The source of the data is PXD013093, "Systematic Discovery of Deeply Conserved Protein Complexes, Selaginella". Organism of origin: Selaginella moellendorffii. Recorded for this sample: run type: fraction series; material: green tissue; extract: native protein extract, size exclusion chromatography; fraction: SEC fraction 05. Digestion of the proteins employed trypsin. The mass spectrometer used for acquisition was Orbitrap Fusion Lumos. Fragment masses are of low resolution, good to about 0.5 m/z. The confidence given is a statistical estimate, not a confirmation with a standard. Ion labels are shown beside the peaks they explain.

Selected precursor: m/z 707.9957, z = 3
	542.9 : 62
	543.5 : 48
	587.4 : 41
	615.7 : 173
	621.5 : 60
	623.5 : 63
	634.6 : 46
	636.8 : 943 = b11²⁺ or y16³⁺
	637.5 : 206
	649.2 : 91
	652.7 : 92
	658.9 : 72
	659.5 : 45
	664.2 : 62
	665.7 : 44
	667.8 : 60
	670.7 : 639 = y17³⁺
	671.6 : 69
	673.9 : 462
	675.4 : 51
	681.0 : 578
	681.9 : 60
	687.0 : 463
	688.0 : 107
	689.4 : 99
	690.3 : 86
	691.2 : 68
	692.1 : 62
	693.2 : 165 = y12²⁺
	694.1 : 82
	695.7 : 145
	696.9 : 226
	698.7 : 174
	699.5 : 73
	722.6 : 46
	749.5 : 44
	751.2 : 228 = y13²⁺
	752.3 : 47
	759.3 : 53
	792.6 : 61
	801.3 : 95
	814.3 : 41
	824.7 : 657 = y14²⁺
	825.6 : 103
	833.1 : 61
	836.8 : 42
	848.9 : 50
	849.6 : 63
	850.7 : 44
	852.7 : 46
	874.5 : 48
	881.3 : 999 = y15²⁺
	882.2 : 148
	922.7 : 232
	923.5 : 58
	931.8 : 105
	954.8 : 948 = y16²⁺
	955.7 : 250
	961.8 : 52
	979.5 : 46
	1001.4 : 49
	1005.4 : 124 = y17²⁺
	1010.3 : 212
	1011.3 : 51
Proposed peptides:
1. LTM(ox)IM(ox)DDADAYKDEFLAK 99%
Modified residues: oxidation on M3 and oxidation on M5 | Elemental formula: C92H144N20O33S2 | Monoisotopic mass: 2120.9646 Da | Matched intensity: 44% | Bond coverage: 6 of 17 | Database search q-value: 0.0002 | Residues whose order the peaks leave open: D7-K18